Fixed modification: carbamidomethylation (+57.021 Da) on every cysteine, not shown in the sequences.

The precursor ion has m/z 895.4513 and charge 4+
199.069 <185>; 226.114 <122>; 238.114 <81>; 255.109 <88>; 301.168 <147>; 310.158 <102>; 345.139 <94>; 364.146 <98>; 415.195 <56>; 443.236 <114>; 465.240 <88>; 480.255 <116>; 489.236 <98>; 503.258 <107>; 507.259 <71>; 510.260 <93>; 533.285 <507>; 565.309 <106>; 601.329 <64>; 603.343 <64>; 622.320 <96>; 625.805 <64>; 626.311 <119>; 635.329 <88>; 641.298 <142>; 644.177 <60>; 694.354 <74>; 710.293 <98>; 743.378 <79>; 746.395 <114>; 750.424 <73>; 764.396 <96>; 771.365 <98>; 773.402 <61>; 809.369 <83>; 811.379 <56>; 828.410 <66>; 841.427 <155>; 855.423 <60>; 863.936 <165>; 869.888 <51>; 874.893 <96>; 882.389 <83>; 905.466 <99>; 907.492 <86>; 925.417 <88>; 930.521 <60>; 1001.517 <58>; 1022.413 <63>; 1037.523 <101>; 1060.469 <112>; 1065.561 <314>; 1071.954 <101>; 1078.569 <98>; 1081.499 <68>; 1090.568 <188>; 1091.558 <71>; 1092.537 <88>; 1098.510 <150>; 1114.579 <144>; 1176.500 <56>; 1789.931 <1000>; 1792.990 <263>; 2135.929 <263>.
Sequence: SQELPAGSAQEPASAPPELQGAAPASAPPAAQPAQSAK (prob. 60%) or something unlisted (prob. 40%)
Observed mass: 3577.776 Da
Peaks accounted for: y6 = 601.33; y6^2 = 301.17; y11 = 1065.56; y11^2 = 533.29; b3 = 345.14; b6 = 626.31; b11 = 1098.51; b2-17 = 199.07; PPELQG internal = 622.32

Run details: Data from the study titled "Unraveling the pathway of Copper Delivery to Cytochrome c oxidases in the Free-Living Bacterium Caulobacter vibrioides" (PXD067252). The sample material stems from Caulobacter vibrioides NA1000. Experimental condition: strain: NA1000; material: whole cells. Enzyme: trypsin. Note that the instrument was timsTOF Pro.